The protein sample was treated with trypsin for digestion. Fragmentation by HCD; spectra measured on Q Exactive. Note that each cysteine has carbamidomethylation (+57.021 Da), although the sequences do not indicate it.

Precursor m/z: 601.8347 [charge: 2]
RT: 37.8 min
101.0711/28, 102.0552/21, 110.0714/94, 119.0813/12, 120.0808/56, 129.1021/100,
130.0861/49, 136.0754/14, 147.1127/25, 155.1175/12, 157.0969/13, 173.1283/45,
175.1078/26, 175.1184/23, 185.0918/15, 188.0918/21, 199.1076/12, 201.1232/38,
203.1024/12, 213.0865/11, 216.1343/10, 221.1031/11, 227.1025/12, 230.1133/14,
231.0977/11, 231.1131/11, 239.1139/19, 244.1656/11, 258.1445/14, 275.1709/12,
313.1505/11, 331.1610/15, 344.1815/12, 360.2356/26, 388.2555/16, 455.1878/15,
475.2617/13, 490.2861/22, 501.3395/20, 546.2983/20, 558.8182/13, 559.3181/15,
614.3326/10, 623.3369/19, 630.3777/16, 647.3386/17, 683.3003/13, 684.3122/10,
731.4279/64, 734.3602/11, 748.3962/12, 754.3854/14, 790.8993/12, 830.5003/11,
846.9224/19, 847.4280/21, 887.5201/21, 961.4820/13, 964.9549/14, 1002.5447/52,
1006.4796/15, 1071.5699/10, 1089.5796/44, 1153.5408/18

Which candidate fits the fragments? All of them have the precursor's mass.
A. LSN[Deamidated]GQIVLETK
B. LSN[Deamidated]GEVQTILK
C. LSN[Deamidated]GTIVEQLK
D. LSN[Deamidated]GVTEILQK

D.

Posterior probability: 0.99
Fragment annotation: 101.0711 (imm(Q)) | 102.0552 (imm(E)) | 129.1021 (y1-H2O) | 130.0861 (y1-NH3) | 147.1127 (y1) | 173.1283 (a2) | 201.1232 (b2) | 258.1445 (y2-NH3) | 275.1709 (y2) | 344.1815 (int. TEI) | 388.2555 (y3) | 501.3395 (y4) | 630.3777 (y5) | 731.4279 (y6) | 830.5003 (y7) | 887.5201 (y8) | 1002.5447 (y9) | 1071.5699 (y10-H2O) | 1089.5796 (y10)